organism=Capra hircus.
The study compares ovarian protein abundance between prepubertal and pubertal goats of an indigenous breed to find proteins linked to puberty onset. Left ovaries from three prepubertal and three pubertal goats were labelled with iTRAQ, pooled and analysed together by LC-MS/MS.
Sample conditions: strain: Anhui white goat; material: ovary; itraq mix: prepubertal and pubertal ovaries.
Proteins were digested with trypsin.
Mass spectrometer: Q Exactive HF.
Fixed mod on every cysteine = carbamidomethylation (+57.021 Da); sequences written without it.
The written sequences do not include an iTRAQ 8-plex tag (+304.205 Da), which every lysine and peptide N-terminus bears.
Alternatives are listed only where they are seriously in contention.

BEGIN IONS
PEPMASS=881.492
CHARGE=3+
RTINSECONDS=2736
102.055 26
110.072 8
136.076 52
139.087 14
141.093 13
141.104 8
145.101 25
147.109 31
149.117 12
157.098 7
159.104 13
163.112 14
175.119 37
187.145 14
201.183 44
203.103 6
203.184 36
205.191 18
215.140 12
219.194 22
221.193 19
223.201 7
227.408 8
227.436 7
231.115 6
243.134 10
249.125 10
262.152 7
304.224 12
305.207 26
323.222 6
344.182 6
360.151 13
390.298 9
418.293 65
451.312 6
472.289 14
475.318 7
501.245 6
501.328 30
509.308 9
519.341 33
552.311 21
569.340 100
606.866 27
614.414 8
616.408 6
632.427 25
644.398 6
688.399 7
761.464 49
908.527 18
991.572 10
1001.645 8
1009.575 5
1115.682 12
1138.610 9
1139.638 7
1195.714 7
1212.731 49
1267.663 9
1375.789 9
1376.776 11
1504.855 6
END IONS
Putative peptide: LTIEFTEEYPNKPPTVR 0.99
PTMs: only the fixed ones
Molecular formula: C107[13C]14H192N28[15N]2O35
Theoretical neutral mass: 2641.4577 Da
Share of listed intensity explained: 59%
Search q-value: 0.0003
From protein: E2 ubiquitin-conjugating enzyme (UBE2A, A0A452DK65)
Species: Capra hircus
Assigned peaks:
| m/z | ion |
|---|---|
| 102.055 | imm. E |
| 136.076 | imm. Y |
| 175.119 | y1 |
| 243.134 | IE internal |
| 344.182 | TIE internal |
| 390.298 | a1 |
| 418.293 | b1 |
| 472.289 | y4 |
| 501.328 | y6^2 |
| 519.341 | b2 |
| 552.311 | y5-NH3 |
| 569.340 | y5 |
| 606.866 | y8^2 |
| 614.414 | b3-H2O |
| 632.427 | b3 |
| 644.398 | PNK internal |
| 688.399 | y9^2 |
| 761.464 | b4 |
| 908.527 | b5 |
| 991.572 | b6-H2O |
| 1001.645 | y6 |
| 1009.575 | b6 |
| 1115.682 | y7 |
| 1138.610 | b7 |
| 1195.714 | y8-NH3 |
| 1212.731 | y8 |
| 1267.663 | b8 |
| 1375.789 | y9 |
| 1504.855 | y10 |